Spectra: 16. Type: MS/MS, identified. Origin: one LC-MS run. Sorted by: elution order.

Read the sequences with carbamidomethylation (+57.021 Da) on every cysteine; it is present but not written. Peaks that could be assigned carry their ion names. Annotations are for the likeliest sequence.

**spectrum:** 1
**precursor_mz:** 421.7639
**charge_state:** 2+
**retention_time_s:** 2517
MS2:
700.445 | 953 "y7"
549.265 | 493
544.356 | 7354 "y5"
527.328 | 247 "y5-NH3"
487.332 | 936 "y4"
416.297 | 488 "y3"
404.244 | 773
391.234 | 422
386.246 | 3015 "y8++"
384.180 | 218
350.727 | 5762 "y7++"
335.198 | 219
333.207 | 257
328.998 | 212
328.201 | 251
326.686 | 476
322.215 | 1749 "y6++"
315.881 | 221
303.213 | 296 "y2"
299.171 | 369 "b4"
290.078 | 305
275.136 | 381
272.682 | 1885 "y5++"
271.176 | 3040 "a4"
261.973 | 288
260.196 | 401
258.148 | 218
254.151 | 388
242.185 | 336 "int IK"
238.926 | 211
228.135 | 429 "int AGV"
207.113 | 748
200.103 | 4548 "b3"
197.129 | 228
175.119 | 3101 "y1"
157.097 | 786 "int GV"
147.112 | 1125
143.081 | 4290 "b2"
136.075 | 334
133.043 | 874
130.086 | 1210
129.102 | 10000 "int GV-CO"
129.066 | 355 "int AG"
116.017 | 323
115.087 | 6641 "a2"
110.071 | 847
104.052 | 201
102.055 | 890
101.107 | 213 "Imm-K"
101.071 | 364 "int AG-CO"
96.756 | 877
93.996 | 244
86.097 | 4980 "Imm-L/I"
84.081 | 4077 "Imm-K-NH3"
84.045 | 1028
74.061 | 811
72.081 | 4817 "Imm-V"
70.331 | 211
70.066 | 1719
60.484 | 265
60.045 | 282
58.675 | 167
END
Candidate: AAGVGAIKR (0.99)
Matched intensity: 80%; Measured neutral mass: 841.513 Da; Order not shown by the fragments: none

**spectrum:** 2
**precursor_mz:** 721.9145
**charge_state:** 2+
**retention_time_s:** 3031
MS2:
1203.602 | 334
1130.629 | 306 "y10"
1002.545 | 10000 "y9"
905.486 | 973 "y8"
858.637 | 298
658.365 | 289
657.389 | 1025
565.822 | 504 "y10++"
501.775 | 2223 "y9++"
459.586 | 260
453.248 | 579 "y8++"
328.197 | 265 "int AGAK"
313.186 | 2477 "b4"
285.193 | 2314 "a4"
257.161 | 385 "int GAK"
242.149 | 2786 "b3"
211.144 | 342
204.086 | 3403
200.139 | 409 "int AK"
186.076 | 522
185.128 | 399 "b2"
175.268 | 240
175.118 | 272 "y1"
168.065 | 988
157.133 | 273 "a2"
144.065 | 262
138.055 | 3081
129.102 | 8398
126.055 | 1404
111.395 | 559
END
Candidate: LAGAKPPPTHAINR (0.90)
Matched intensity: 53%; Measured neutral mass: 1441.814 Da; Order not shown by the fragments: L1-A2, P7-N13

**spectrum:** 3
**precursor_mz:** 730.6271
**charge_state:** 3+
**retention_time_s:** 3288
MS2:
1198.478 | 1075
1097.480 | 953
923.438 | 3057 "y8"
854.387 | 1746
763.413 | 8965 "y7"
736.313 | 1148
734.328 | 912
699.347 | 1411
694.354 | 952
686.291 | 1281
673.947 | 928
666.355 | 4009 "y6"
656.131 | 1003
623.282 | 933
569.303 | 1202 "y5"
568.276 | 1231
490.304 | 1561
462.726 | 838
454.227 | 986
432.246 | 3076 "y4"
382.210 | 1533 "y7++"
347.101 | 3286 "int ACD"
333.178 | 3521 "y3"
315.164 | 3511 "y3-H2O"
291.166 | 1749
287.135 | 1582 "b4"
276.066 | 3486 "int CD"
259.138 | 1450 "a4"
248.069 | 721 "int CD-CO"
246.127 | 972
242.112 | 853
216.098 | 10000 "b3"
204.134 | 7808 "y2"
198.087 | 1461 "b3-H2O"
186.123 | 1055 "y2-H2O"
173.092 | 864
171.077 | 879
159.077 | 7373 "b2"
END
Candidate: TGGACDASTGNCDCPPHVEGK (0.99)
Matched intensity: 75%; Measured neutral mass: 2188.859 Da; Order not shown by the fragments: T1-G2, C5-D13, G20-K21

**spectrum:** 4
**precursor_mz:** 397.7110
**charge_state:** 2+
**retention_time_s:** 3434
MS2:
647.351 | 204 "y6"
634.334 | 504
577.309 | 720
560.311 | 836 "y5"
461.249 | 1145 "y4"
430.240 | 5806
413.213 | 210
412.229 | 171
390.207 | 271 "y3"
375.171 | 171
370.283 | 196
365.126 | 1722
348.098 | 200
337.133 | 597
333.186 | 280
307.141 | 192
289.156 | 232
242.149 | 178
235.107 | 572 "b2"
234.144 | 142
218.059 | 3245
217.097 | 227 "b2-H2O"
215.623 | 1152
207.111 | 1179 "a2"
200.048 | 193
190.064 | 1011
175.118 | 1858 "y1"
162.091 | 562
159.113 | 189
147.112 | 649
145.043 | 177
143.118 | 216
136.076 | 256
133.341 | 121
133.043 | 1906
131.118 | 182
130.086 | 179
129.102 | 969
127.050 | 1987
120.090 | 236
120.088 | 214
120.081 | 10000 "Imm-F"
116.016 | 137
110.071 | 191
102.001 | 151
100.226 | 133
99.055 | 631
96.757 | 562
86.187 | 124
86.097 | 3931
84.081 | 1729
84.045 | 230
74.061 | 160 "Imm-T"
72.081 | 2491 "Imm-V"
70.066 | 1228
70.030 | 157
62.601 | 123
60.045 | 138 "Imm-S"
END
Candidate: FSVATNR (0.98)
Matched intensity: 36%; Measured neutral mass: 793.407 Da; Order not shown by the fragments: T5-N6

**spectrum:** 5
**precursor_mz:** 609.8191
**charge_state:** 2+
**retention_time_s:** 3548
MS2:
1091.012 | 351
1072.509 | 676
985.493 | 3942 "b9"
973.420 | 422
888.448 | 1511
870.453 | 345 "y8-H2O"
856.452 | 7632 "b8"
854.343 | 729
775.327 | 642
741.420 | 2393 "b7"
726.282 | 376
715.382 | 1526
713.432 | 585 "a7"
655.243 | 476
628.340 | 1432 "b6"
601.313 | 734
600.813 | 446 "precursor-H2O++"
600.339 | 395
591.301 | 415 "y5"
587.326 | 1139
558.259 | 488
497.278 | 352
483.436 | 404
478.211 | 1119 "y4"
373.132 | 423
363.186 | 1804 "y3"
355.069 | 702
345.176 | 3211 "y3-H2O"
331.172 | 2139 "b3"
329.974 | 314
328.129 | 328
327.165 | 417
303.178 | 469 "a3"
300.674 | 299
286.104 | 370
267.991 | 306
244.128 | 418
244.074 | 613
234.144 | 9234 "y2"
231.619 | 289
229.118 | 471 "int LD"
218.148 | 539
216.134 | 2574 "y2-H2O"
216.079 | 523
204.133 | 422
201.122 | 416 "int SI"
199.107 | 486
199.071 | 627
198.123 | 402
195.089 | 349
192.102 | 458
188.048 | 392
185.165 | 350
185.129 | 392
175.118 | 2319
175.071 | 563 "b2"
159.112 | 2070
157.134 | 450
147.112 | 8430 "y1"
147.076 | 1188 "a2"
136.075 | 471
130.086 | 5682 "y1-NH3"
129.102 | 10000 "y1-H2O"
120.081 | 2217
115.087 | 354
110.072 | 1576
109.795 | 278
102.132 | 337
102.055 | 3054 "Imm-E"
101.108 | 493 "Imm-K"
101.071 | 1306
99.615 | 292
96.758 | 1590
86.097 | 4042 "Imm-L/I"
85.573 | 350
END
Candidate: SSRPSILDESK (0.99)
Matched intensity: 68%; Measured neutral mass: 1217.624 Da; Order not shown by the fragments: P4-I6

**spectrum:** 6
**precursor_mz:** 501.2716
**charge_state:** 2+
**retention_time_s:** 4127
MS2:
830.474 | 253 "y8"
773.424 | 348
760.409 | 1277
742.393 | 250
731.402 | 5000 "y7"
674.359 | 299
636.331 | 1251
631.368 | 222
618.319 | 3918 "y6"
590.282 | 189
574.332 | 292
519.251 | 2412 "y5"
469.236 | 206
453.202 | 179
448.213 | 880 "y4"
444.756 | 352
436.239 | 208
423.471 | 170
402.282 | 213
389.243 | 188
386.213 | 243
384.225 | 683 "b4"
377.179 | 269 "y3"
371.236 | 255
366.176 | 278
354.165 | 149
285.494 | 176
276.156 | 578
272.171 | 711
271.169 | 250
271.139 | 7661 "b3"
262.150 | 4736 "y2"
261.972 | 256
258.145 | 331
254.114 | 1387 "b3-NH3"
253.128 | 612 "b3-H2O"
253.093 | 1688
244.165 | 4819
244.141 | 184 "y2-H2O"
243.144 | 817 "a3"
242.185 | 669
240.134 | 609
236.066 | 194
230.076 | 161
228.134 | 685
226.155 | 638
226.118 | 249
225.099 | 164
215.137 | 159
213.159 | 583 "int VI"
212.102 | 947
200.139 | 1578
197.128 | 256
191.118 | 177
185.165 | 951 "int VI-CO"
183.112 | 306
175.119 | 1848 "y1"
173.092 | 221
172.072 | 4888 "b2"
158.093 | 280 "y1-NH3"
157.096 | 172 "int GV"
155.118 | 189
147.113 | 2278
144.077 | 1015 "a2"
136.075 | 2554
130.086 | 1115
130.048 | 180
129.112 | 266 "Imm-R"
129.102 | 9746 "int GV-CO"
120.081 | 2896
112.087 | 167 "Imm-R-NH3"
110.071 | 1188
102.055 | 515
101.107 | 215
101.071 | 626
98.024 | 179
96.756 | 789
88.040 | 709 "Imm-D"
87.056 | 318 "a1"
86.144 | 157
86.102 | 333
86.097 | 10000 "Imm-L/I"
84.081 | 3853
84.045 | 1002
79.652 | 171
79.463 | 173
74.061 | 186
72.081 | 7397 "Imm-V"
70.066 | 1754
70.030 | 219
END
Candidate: NGVIVAADSR (0.99)
Matched intensity: 61%; Measured neutral mass: 1000.529 Da; Order not shown by the fragments: N1-G2

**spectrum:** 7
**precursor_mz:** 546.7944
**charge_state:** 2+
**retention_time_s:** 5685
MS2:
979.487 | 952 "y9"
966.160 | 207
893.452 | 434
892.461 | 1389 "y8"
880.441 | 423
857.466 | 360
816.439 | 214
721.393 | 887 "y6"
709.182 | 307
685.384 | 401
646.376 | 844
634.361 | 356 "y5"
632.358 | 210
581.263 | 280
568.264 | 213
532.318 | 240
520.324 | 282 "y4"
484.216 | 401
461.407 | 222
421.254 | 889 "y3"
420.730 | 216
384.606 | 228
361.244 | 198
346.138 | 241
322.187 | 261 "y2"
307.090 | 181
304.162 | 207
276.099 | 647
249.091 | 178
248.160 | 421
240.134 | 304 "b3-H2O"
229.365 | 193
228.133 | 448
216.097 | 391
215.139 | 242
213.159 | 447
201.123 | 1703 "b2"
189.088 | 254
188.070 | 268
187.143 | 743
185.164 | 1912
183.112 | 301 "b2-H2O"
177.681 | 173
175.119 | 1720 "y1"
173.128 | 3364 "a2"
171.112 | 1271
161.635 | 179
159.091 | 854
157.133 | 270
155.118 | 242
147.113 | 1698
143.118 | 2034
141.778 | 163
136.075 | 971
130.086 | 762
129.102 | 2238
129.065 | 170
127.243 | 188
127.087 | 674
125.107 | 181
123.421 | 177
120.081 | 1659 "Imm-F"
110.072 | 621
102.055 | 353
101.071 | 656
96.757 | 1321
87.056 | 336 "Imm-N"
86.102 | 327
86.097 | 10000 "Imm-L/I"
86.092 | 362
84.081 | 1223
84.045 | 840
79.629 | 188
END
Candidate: LSGNSNVVFR (0.99)
Matched intensity: 45%; Measured neutral mass: 1091.574 Da; Order not shown by the fragments: G3-N4

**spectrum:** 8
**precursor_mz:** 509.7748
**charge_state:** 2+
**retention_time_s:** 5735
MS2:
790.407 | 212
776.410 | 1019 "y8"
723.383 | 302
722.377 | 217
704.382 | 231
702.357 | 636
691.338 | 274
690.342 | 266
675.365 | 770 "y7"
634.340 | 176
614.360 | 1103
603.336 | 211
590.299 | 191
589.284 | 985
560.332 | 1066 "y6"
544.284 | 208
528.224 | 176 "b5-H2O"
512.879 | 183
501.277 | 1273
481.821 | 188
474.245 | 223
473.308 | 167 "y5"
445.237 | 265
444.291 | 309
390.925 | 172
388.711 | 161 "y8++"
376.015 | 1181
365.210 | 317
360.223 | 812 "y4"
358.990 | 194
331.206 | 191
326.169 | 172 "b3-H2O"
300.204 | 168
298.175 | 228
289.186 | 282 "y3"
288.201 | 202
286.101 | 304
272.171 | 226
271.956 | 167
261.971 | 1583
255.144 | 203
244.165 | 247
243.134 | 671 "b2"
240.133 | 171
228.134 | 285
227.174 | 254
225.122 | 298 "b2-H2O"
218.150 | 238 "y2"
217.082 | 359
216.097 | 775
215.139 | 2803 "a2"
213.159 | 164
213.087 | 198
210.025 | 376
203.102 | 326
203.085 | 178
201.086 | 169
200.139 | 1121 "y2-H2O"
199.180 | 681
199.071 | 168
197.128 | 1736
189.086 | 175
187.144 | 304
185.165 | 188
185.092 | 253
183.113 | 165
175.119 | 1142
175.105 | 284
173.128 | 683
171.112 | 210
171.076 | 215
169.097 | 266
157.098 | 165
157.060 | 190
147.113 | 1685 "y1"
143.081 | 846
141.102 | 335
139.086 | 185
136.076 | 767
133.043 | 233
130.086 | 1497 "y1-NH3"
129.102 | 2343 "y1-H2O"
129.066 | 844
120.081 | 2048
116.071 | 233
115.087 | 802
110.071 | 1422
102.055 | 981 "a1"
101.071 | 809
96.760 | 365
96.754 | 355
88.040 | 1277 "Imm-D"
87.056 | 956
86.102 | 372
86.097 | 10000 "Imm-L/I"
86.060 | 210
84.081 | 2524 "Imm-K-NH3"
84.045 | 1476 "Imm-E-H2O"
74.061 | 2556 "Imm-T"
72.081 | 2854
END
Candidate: EITDSIAAAK (0.99)
Matched intensity: 48%; Measured neutral mass: 1017.535 Da; Order not shown by the fragments: E1-I2

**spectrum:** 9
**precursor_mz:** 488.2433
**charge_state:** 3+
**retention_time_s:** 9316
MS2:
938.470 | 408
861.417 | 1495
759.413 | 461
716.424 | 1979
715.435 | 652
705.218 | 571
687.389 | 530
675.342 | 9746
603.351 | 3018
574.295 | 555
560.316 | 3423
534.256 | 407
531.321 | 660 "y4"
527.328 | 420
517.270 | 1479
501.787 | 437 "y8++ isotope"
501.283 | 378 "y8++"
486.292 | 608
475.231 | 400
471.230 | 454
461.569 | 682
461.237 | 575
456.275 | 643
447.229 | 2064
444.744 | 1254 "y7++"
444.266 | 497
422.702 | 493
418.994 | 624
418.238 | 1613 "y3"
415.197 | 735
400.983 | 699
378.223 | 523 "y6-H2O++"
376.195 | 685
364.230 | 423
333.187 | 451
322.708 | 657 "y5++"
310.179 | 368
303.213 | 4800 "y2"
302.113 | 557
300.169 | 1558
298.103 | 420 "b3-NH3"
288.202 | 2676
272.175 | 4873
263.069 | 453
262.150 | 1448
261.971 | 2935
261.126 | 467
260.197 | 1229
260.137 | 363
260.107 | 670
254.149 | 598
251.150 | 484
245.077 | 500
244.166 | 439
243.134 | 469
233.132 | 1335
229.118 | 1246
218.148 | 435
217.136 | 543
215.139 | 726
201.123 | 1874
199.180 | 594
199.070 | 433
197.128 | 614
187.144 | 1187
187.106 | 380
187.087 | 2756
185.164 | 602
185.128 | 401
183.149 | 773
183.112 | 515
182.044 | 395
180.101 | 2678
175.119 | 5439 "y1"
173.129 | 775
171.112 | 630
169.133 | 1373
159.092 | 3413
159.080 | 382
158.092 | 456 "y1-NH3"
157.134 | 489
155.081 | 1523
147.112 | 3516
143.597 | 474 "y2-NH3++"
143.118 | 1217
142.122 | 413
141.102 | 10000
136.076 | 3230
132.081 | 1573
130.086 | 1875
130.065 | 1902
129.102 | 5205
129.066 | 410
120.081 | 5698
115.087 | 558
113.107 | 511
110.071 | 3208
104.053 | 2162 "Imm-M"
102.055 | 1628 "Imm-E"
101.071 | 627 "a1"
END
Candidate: QADM[Oxidation]LDELLDKR (0.90)
Matched intensity: 15%; Measured neutral mass: 1461.708 Da; Order not shown by the fragments: Q1-M4, D6-E7

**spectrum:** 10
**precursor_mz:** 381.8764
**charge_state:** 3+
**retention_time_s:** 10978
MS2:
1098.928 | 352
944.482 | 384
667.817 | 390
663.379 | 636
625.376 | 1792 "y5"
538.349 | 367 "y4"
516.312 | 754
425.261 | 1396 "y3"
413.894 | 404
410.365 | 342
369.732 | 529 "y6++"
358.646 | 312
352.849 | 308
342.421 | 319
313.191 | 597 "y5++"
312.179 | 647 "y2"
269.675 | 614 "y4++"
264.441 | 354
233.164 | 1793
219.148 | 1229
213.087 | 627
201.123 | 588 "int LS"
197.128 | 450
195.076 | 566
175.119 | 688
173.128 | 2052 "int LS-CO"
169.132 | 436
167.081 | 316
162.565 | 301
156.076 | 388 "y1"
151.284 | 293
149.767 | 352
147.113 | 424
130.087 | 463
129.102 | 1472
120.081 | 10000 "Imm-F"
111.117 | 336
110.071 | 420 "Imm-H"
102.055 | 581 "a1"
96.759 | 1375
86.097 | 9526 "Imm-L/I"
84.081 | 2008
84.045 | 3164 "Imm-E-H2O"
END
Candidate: EEFLSLIRH (0.99)
Matched intensity: 65%; Measured neutral mass: 1142.607 Da; Order not shown by the fragments: E1-F3

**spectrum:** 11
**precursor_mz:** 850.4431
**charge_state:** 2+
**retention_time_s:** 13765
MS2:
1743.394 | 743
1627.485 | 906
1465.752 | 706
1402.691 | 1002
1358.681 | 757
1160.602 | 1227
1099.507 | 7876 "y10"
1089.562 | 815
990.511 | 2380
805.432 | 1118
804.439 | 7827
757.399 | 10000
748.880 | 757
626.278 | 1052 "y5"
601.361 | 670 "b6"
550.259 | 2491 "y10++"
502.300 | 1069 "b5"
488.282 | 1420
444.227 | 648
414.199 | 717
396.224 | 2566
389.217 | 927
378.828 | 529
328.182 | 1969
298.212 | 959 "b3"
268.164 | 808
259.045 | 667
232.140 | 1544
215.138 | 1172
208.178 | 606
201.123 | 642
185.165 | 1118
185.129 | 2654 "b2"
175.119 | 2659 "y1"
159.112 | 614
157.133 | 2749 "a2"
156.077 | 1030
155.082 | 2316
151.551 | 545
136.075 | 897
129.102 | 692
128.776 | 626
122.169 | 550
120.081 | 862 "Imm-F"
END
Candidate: AIIFGVPGAFTPGCHR (0.90)
Matched intensity: 31%; Measured neutral mass: 1698.872 Da; Order not shown by the fragments: A1-I2, F4-G5, P7-T11, P12-H15

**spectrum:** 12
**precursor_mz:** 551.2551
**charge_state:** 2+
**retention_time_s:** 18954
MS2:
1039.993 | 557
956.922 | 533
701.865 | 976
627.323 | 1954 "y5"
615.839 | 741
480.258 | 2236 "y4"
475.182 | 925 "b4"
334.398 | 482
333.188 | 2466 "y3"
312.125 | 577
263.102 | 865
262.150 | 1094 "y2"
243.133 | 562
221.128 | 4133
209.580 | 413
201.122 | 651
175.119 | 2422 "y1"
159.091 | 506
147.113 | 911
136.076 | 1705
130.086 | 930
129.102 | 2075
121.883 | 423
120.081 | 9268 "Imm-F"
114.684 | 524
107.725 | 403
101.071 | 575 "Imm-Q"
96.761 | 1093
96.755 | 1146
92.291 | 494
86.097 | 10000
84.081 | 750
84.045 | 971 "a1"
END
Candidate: [Gln->pyro-Glu]-QTFDFFASR (0.99)
Matched intensity: 41%; Measured neutral mass: 1100.496 Da; Order not shown by the fragments: Q1-D4

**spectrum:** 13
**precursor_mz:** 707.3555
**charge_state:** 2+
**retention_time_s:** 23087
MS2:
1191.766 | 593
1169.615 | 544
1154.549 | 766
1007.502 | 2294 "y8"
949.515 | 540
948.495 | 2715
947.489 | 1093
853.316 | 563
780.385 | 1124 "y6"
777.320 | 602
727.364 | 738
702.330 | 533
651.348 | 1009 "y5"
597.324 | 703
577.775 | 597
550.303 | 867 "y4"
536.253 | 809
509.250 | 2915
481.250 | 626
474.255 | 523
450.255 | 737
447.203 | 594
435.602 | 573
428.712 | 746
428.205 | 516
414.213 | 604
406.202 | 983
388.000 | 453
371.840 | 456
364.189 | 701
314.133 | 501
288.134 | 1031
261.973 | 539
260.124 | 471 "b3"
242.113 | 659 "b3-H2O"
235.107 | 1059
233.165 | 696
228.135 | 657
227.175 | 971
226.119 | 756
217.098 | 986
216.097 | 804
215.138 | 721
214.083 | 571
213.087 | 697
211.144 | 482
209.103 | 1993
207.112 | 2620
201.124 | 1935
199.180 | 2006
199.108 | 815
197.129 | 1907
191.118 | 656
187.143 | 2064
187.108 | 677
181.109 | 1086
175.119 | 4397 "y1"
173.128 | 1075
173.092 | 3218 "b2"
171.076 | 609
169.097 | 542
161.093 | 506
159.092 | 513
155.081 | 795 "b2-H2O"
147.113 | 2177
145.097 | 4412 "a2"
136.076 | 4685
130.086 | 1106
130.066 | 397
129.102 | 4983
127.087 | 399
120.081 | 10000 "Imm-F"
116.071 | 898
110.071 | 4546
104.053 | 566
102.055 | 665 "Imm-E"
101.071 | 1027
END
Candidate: TASFNLETFLDR (0.99)
Matched intensity: 29%; Measured neutral mass: 1412.696 Da; Order not shown by the fragments: T1-A2, N5-L6, F9-D11

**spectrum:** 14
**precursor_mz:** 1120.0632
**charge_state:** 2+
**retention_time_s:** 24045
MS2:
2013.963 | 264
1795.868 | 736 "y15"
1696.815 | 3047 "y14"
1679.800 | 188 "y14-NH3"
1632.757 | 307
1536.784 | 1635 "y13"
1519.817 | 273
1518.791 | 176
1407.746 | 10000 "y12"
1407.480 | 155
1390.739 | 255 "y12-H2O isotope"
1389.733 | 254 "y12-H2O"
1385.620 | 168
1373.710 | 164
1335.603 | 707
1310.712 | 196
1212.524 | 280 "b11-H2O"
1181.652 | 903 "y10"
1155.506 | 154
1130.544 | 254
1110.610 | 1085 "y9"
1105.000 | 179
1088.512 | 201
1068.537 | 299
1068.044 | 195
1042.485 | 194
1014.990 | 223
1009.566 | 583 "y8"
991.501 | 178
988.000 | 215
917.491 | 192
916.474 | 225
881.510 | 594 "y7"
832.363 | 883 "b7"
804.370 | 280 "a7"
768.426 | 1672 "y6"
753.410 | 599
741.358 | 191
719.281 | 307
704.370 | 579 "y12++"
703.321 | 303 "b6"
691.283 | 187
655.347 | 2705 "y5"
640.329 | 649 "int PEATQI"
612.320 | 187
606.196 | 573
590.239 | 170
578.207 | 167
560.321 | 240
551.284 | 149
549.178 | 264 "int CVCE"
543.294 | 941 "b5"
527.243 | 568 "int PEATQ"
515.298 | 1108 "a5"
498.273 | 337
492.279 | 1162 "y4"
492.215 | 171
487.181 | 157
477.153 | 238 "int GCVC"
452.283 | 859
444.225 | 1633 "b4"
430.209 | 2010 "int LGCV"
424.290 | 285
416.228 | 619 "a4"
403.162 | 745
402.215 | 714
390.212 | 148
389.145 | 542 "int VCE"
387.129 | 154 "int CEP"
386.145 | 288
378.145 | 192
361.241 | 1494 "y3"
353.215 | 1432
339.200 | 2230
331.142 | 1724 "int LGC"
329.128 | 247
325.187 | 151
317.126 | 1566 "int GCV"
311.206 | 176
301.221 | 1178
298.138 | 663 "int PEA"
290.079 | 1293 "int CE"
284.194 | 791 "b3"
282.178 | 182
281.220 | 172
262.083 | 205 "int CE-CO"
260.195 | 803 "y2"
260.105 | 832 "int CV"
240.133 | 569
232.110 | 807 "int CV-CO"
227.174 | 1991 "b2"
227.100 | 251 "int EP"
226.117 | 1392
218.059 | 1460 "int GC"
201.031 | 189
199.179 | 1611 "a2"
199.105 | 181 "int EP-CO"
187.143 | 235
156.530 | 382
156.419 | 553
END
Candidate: ILGCVCEPEATQIIYMTLK (0.99)
Matched intensity: 71%; Measured neutral mass: 2238.112 Da; Order not shown by the fragments: P8-E9, L18-K19

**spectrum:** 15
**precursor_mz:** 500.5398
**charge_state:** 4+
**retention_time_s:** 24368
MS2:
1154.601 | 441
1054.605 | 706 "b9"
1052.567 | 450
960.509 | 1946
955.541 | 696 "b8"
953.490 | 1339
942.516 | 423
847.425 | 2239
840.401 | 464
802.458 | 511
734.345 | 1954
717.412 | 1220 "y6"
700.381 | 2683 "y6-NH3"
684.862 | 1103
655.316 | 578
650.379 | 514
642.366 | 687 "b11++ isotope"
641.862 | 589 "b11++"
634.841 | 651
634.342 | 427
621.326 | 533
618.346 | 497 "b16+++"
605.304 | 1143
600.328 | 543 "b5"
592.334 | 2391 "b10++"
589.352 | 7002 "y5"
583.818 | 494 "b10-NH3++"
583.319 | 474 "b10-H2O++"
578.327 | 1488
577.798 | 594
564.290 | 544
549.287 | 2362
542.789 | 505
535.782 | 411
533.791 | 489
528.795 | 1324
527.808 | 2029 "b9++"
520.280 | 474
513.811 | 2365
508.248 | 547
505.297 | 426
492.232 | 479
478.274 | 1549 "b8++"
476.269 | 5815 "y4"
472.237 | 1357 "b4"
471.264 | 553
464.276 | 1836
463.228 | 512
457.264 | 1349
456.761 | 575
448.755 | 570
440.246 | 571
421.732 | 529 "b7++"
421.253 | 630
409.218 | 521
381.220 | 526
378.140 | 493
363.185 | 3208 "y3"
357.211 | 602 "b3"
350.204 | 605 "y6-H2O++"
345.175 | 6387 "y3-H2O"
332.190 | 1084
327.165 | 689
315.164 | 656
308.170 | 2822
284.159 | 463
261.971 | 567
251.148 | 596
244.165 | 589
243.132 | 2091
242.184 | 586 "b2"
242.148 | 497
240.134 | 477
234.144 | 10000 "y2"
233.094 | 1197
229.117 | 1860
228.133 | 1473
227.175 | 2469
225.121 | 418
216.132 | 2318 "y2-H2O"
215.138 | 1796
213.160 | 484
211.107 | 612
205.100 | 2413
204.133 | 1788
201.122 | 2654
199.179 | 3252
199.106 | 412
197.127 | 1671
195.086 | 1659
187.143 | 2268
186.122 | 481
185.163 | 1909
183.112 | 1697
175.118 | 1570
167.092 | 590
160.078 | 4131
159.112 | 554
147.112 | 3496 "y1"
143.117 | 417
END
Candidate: KLDDKELLVEVQLIESK (0.99)
Matched intensity: 40%; Measured neutral mass: 1998.130 Da; Order not shown by the fragments: K1-L2, E6-L7

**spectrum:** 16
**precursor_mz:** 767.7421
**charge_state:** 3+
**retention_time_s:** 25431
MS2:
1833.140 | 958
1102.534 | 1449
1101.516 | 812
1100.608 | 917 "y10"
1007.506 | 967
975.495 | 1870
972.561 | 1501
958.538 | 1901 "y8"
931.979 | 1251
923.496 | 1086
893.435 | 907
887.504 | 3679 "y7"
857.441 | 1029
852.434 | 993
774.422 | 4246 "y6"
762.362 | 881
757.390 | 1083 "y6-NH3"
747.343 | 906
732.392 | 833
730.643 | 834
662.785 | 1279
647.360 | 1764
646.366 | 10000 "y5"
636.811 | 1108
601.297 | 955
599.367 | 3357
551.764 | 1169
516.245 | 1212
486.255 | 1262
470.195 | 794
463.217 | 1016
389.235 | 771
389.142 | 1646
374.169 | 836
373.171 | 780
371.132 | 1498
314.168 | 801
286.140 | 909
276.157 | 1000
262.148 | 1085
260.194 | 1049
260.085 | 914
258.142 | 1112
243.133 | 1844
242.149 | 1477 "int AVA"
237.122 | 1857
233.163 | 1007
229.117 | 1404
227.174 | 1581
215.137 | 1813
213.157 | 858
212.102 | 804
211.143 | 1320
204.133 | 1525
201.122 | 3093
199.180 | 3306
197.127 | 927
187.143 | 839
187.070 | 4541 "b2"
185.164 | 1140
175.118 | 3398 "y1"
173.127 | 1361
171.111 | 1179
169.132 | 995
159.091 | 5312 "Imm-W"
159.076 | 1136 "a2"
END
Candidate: EGYPAWDVLAVAAALQPNFIR (0.90)
Matched intensity: 35%; Measured neutral mass: 2300.204 Da; Order not shown by the fragments: E1-G2, Y3-V11, P17-I20

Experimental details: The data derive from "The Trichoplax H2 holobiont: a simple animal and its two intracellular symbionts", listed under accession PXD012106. The sample derives from Trichoplax sp. H2. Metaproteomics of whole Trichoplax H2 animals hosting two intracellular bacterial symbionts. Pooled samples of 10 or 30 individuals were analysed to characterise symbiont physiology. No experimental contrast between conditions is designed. Conditions of this sample: material: whole animals. Digestion was done with trypsin. Measured on Q Exactive (HCD).